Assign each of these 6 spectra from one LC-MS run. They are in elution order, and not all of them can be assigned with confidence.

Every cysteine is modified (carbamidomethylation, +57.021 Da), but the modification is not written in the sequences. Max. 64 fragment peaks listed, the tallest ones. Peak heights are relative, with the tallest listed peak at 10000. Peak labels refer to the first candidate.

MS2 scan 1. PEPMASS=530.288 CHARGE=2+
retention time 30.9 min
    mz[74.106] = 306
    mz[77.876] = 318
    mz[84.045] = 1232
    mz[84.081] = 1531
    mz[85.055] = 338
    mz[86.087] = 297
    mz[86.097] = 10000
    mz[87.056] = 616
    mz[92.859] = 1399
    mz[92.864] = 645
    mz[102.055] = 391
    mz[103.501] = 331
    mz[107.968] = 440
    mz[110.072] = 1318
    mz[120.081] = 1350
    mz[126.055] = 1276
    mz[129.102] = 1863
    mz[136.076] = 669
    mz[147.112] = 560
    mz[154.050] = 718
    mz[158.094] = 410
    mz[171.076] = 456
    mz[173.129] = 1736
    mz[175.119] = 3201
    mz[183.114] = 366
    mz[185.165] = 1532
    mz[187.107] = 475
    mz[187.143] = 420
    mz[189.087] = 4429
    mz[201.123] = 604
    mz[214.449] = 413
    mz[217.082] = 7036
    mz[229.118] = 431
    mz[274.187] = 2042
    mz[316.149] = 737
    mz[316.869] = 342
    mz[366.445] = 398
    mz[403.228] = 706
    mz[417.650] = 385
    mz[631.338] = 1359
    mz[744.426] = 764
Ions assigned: no ion series assigned
Top candidate: unassigned
Neutral mass: 1058.561 Da

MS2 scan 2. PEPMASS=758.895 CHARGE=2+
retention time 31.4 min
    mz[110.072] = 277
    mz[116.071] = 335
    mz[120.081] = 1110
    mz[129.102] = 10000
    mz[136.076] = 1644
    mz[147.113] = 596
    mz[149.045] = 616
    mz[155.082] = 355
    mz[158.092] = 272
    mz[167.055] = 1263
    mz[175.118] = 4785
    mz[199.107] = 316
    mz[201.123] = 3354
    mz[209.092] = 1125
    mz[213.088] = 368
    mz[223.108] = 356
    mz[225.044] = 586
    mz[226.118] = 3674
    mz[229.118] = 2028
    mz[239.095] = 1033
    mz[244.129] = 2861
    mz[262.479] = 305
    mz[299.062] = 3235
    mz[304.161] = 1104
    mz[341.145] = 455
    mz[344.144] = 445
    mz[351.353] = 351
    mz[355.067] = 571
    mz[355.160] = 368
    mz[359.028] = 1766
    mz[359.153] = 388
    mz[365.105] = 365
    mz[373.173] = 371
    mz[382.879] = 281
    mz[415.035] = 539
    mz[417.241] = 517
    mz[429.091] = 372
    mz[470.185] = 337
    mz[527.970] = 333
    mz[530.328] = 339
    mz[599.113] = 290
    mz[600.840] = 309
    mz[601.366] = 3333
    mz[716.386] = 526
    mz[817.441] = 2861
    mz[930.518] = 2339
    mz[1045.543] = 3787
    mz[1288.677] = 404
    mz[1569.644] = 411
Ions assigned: 158.092 -> y1-NH3, 175.118 -> y1, 201.123 -> a2, 229.118 -> b2, 304.161 -> y2, 344.144 -> b3, 355.160 -> internal EDK-H2O, 359.153 -> internal DKD, 373.173 -> internal EDK, 716.386 -> y6, 817.441 -> y7, 930.518 -> y8, 1045.543 -> y9, 1288.677 -> y11
Top candidate: VEDKDLTEALVER (confidence 0.98)
Monoisotopic mass: 1515.7781 Da
Source protein: Trigger factor (tig, A0A9W6GSF0)
Neutral mass: 1515.775 Da
Order taken from the database: V1-E2, E8-V11

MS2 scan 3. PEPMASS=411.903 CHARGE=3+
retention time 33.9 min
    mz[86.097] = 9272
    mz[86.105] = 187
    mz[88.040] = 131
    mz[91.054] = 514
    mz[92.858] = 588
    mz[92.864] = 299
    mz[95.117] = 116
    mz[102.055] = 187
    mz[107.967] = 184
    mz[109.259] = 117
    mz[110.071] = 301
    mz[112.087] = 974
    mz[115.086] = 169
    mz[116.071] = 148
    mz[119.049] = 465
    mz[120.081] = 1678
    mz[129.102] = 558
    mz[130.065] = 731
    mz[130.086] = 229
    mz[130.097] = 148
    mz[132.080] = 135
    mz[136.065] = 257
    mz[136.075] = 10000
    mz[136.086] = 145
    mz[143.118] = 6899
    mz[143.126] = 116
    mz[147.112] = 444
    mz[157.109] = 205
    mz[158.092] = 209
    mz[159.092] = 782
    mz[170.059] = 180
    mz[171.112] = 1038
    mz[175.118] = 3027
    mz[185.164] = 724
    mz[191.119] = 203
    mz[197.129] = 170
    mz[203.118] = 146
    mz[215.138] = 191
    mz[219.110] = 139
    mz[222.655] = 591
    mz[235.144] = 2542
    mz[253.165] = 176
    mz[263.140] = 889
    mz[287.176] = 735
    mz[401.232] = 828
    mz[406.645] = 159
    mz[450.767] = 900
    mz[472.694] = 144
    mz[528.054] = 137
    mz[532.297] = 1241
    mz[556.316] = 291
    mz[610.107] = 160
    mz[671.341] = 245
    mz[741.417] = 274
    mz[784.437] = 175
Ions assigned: 86.097 -> imm(L/I), 88.040 -> imm(D), 102.055 -> imm(E), 112.087 -> imm(R-NH3), 136.075 -> imm(Y), 143.118 -> a2, 157.109 -> y1-H2O, 158.092 -> y1-NH3, 171.112 -> b2, 175.118 -> y1, 222.655 -> y3^2+, 235.144 -> internal YV-CO, 263.140 -> internal YV, 287.176 -> y4^2+, 401.232 -> y6^2+, 450.767 -> y7^2+, 532.297 -> y8^2+, 556.316 -> y4-NH3, 671.341 -> y5-NH3
Top candidate: GLYVIDEIRR (confidence 0.90)
Monoisotopic mass: 1232.6877 Da
Neutral mass: 1232.687 Da
Order taken from the database: G1-L2, I5-D6, I8-R9

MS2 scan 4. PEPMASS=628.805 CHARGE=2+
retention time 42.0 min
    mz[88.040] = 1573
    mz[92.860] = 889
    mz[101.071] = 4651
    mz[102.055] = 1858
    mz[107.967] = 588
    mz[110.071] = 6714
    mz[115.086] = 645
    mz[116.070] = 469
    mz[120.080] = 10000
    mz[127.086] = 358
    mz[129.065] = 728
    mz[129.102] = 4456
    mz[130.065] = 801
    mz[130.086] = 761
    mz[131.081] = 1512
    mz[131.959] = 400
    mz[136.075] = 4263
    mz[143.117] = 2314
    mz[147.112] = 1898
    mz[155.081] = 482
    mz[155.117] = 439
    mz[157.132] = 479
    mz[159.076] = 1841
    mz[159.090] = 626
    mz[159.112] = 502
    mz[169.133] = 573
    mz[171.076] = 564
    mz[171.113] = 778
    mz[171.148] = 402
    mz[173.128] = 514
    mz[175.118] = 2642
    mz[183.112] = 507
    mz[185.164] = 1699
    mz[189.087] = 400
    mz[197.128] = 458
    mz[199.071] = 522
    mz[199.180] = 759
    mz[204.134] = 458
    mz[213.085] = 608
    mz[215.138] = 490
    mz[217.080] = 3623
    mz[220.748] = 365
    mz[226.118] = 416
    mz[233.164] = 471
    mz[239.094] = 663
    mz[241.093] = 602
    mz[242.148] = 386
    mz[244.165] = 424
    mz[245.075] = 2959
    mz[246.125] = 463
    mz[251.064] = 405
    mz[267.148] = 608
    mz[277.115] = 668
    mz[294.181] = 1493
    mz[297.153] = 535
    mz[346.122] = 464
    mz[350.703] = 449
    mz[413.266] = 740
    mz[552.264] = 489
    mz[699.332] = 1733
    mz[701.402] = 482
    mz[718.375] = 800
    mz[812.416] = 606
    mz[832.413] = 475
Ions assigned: no ion series assigned
Top candidate: unknown
Neutral mass: 1255.595 Da

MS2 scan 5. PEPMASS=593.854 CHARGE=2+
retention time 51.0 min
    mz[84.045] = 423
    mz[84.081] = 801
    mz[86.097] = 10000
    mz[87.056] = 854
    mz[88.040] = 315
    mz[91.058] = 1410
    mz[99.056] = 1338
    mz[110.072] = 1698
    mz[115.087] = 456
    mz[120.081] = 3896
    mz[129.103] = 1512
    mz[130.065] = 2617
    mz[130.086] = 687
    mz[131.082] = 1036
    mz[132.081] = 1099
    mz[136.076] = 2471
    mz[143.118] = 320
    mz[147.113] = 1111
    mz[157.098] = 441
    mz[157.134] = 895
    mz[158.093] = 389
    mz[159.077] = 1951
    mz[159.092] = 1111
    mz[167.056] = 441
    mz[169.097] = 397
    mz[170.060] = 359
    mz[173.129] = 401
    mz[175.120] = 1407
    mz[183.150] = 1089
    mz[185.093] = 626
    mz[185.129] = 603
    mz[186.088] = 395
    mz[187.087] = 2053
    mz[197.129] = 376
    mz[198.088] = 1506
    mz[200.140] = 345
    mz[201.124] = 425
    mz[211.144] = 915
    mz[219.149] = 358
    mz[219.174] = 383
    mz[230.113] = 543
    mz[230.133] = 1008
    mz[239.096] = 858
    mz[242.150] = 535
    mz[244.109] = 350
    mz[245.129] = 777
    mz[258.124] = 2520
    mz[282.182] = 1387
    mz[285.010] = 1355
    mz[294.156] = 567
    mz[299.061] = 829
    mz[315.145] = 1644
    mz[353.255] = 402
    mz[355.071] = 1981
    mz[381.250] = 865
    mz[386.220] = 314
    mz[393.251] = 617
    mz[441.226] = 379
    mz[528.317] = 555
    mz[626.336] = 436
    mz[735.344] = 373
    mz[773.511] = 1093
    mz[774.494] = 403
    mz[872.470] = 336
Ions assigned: 84.081 -> imm(K-NH3), 86.097 -> imm(L/I), 120.081 -> imm(F), 129.103 -> y1-H2O, 130.086 -> y1-NH3, 147.113 -> y1, 159.092 -> imm(W), 258.124 -> b2, 282.182 -> y5^2+, 315.145 -> b3, 381.250 -> internal VPIA, 393.251 -> y3, 528.317 -> internal PIAVF
Top candidate: AWGVPIAVFVK (confidence 0.30)
Neutral mass: 1185.693 Da

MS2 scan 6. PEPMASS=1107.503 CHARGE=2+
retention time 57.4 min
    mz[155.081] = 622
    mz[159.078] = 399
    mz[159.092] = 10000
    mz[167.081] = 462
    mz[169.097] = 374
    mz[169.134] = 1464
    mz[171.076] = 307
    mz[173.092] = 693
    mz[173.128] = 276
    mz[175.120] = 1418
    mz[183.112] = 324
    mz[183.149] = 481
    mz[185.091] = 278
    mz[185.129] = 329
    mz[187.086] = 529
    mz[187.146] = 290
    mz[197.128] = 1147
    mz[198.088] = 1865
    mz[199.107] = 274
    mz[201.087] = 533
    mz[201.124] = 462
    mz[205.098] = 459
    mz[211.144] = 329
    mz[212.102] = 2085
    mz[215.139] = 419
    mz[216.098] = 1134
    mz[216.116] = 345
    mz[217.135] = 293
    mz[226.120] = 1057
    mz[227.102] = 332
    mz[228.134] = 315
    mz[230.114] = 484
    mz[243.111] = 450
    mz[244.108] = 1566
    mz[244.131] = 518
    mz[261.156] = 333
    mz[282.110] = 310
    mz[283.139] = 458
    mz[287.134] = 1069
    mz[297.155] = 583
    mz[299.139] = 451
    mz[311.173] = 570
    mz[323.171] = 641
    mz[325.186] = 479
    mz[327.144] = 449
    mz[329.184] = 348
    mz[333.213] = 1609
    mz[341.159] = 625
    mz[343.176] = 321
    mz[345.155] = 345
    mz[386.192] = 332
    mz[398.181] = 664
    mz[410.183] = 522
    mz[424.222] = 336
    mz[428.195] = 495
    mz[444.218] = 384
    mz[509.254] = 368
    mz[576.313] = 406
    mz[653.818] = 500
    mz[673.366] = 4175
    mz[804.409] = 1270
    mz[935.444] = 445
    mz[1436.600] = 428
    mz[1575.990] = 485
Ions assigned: no ion series assigned
Top candidate: none found
Neutral mass: 2212.991 Da

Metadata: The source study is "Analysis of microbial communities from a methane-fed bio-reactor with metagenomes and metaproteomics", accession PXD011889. Microbial communities from a methane-fed bioreactor using selenate as the electron acceptor were studied to link community members to methane oxidation and selenate reduction. Metagenomes from biological replicates served as the protein database for metaproteomic detection of expressed proteins. Conditions of this sample: organism: bioreactor microbial community (Methylocystis, Pseudoxanthomonas, Meiothermus); treatment: methane with selenate as electron acceptor. Protein digestion was performed with trypsin. Mass spectrometer: Q Exactive Plus. Fragmentation method: HCD.